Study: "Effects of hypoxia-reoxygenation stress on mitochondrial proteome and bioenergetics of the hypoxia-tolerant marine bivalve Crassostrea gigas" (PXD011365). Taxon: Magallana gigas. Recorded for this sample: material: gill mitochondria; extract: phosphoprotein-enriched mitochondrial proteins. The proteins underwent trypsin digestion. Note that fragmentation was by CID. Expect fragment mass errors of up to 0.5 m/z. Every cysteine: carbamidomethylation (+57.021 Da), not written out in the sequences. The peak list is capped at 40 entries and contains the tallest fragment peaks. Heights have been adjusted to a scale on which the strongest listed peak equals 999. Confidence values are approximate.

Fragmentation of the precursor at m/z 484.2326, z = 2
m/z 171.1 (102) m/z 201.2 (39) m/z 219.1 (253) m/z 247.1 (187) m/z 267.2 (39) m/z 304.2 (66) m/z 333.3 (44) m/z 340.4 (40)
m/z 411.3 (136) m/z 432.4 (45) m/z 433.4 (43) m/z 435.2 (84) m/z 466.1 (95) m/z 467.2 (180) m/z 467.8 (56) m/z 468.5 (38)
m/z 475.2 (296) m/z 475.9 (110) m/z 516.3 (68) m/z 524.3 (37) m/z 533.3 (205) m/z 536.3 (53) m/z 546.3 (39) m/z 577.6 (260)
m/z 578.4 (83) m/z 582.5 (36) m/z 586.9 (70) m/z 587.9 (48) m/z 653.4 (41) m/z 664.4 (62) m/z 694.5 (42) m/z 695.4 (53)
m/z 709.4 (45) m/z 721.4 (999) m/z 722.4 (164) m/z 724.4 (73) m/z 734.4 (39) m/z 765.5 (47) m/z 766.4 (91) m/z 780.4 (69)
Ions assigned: 219.1 a2, 247.1 b2, 267.2 y5(2+), 304.2 b3, 333.3 y3, 432.4 y4, 435.2 b4, 475.2 p-18(2+), 516.3 y5-17, 533.3 y5, 536.3 b5, 664.4 y6, 721.4 y7, 722.4 y7 isotope, 734.4 b7
Proposed sequence: DMGMTVVSK
Estimated probability: 99%
Molecular formula: C39H70N10O14S2; Precursor error: -0.8 ppm; Order not shown by the fragments: D1-M2, S8-K9